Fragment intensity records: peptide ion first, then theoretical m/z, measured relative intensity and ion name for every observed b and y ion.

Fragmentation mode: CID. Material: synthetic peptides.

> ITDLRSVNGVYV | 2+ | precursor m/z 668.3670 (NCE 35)
281.150:40 (y2),
330.166:2 (b3),
437.239:2 (y4),
478.762:2 (b9^2),
528.296:13 (b10^2),
551.282:22 (y5),
561.301:3 (y10^2),
599.351:6 (b5),
609.828:52 (b11^2),
611.825:3 (y11^2),
650.351:48 (y6),
686.383:1 (b6),
737.383:3 (y7),
785.452:11 (b7),
893.484:4 (y8),
899.495:12 (b8),
956.516:4 (b9),
1006.568:3 (y9),
1055.584:100 (b10),
1121.595:5 (y10),
1218.648:1 (b11)

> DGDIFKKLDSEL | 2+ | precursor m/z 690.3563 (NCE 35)
261.145:1 (y2),
288.083:19 (b3),
348.177:3 (y3),
401.167:5 (b4),
416.742:2 (y7^2),
459.258:1 (b8^2),
463.203:1 (y4),
490.277:6 (y8^2),
516.772:6 (b9^2),
546.819:28 (y9^2),
548.235:7 (b5),
560.288:2 (b10^2),
576.288:7 (y5),
604.332:4 (y10^2),
624.809:18 (b11^2),
632.843:100 (y11^2),
704.383:13 (y6),
804.425:5 (b7),
832.477:21 (y7),
917.509:13 (b8),
979.546:29 (y8),
1032.536:18 (b9),
1092.630:3 (y9),
1119.568:3 (b10)

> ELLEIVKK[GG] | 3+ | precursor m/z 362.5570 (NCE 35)
131.081:1 (y1^2),
195.129:17 (y2^2),
243.134:12 (b2),
244.663:60 (y3^2),
261.156:22 (y1),
301.205:71 (y4^2),
356.218:29 (b3),
365.727:10 (y5^2),
389.251:100 (y2),
413.258:7 (b7^2),
422.269:39 (y6^2),
478.811:1 (y7^2),
485.261:5 (b4),
488.319:10 (y3),
598.345:5 (b5),
601.403:2 (y4),
697.413:7 (b6),
730.446:6 (y5)

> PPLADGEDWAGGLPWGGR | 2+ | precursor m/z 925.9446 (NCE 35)
289.162:2 (y3),
308.197:3 (b3),
379.234:8 (b4),
475.241:2 (y4),
494.261:32 (b5),
551.282:1 (b6),
572.294:64 (y5),
679.318:2 (y13^2),
680.325:12 (b7),
685.378:7 (y6),
742.399:11 (y7),
795.352:68 (b8),
799.421:40 (y8),
828.892:1 (y16^2),
870.458:28 (y9),
877.418:20 (y17^2),
981.431:4 (b9),
1052.468:6 (b10),
1056.537:100 (y10),
1109.490:1 (b11),
1166.511:3 (b12),
1171.564:28 (y11),
1279.595:19 (b13),
1300.607:6 (y12),
1357.628:63 (y13),
1472.655:18 (y14),
1543.692:16 (y15),
1562.727:2 (b15),
1656.776:8 (y16),
1753.829:3 (y17)

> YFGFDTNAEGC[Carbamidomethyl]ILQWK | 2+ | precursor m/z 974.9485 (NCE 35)
311.139:9 (b2),
333.192:25 (y2),
368.160:8 (b3),
461.251:26 (y3),
515.229:5 (b4),
517.260:2 (y8^2),
574.335:45 (y4),
609.800:2 (y10^2),
630.256:19 (b5),
660.324:2 (y11^2),
687.419:24 (y5),
717.838:3 (y12^2),
731.304:17 (b6),
791.372:7 (y13^2),
819.883:27 (y14^2),
845.346:17 (b7),
847.449:26 (y6),
893.417:24 (y15^2),
904.471:100 (y7),
916.384:25 (b8),
1033.514:65 (y8),
1045.426:27 (b9),
1102.448:7 (b10),
1104.551:46 (y9),
1218.594:37 (y10),
1262.478:9 (b11),
1319.641:44 (y11),
1375.562:19 (b12),
1434.668:40 (y12),
1488.646:26 (b13),
1581.737:7 (y13),
1616.705:28 (b14),
1638.758:13 (y14),
1785.827:4 (y15),
1802.784:10 (b15)

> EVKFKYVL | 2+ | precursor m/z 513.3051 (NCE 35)
399.250:2 (y6^2),
447.758:2 (b7^2),
448.784:6 (y7^2),
504.282:100 (b4),
669.397:2 (y5),
797.492:1 (y6)

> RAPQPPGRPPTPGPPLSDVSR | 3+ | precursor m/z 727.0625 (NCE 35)
361.219:20 (y3),
430.746:5 (b8^2),
435.738:4 (y8^2),
453.257:5 (b4),
512.775:3 (y10^2),
563.278:1 (y5),
578.323:5 (b11^2),
647.362:1 (b6),
655.360:7 (b13^2),
660.351:10 (y13^2),
704.384:3 (b7),
766.913:2 (y15^2),
773.415:2 (y7),
808.955:2 (b16^2),
815.439:6 (y16^2),
852.471:3 (b17^2),
860.485:3 (b8),
863.965:13 (y17^2),
870.468:4 (y8),
909.984:100 (b18^2),
927.489:2 (y9),
959.518:9 (b19^2),
976.521:25 (y19^2),
1003.034:10 (b20^2),
1012.040:17 (y20^2),
1024.542:10 (y10),
1319.695:5 (y13)

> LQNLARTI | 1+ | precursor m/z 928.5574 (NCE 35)
356.193:9 (b3),
389.251:2 (y3),
460.288:3 (y4),
469.277:5 (b4),
540.314:6 (b5),
573.372:4 (y5),
687.415:5 (y6),
696.415:33 (b6),
797.463:12 (b7),
815.473:100 (y7)

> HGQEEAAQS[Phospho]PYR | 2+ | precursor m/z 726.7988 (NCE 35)
323.146:7 (b3),
338.182:4 (y2),
435.235:100 (y3),
436.687:17 (y7^2),
452.189:17 (b4),
581.231:28 (b5),
602.233:18 (y4),
639.743:2 (b11^2),
652.269:27 (b6),
658.269:11 (y11^2),
801.329:19 (y6),
851.364:23 (b8),
872.366:26 (y7),
1001.409:6 (y8),
1018.363:2 (b9),
1130.451:5 (y9),
1258.510:2 (y10),
1278.479:7 (b11),
1315.531:15 (y11)

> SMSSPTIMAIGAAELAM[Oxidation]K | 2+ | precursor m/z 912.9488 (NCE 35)
294.148:3 (y2),
365.185:6 (y3),
393.144:2 (b4),
478.269:11 (y4),
591.244:1 (b6),
607.312:11 (y5),
617.830:1 (y12^2),
668.354:18 (y13^2),
678.349:18 (y6),
704.328:8 (b7),
716.881:27 (y14^2),
749.386:20 (y7),
760.397:9 (y15^2),
803.913:8 (y16^2),
806.408:100 (y8),
835.369:6 (b8),
869.433:2 (y17^2),
919.492:12 (y9),
990.529:42 (y10),
1019.490:20 (b10),
1076.511:7 (b11),
1121.569:64 (y11),
1147.549:25 (b12),
1218.586:5 (b13),
1234.653:7 (y12),
1335.701:4 (y13),
1347.628:8 (b14),
1432.754:29 (y14),
1460.712:4 (b15),
1519.786:3 (y15),
1531.750:4 (b16),
1606.818:2 (y16),
1678.785:3 (b17)

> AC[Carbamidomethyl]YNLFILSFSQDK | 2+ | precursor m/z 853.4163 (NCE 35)
262.140:3 (y2),
390.198:4 (y3),
395.138:2 (b3),
477.230:46 (y4),
509.181:5 (b4),
622.265:28 (b5),
624.299:68 (y5),
656.351:1 (y11^2),
711.331:70 (y6),
737.882:7 (y12^2),
769.334:20 (b6),
817.898:5 (y13^2),
824.415:100 (y7),
882.418:24 (b7),
937.499:54 (y8),
995.502:29 (b8),
1082.534:40 (b9),
1084.567:87 (y9),
1197.651:17 (y10),
1229.602:35 (b10),
1311.694:15 (y11),
1316.634:5 (b11),
1444.693:3 (b12),
1474.758:19 (y12),
1559.720:6 (b13)